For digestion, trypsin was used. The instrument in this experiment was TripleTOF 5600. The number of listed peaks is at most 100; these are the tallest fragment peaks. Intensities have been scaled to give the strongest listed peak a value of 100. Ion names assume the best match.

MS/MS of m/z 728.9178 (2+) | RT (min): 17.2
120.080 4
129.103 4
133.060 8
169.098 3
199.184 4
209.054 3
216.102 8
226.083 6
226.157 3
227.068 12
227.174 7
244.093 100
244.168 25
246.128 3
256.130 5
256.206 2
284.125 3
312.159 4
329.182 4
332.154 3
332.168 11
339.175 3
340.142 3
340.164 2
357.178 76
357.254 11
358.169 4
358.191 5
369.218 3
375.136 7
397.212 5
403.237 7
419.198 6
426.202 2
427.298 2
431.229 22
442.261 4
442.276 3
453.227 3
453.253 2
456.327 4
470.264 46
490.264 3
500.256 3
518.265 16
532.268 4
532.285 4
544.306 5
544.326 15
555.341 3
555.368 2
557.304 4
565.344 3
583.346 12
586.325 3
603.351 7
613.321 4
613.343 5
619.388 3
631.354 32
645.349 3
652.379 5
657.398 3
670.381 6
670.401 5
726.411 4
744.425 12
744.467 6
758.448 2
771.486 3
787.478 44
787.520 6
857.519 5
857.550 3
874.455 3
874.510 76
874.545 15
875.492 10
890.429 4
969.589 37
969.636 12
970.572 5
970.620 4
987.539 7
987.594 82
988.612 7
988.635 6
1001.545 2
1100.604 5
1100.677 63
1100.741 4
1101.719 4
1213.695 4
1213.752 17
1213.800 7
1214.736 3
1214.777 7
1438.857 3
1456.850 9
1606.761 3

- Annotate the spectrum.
  244.093,b2
987.594,y9
357.178,b3
874.510,y8
1100.677,y10
470.264,b4
787.478,y7
969.589,y9-H2O
244.168,y2
431.229,int. PAYV
1213.752,y11
583.346,b5
227.068,b2-NH3
357.254,y3
1456.850,prec
216.102,a2
419.198,int. SPAY
226.083,b2-H2O
670.381,b6
256.130,int. SPA
652.379,b6-H2O
1100.604,b10
970.572,y9-NH3
456.327,y4
1213.695,b11
129.103,y1-H2O
329.182,a3
169.098,int. PA
369.218,int. LSPA
565.344,b5-H2O
619.388,y5
226.157,y2-H2O
339.175,b3-H2O
1001.545,b9

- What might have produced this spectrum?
  DQLLLSPAYVIPK - 90%

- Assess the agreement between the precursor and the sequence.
  m/z (calc) = 728.9241; error = -8.7 ppm.

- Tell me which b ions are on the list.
  b2, b3, b4, b5, b6, b9, b10 and b11.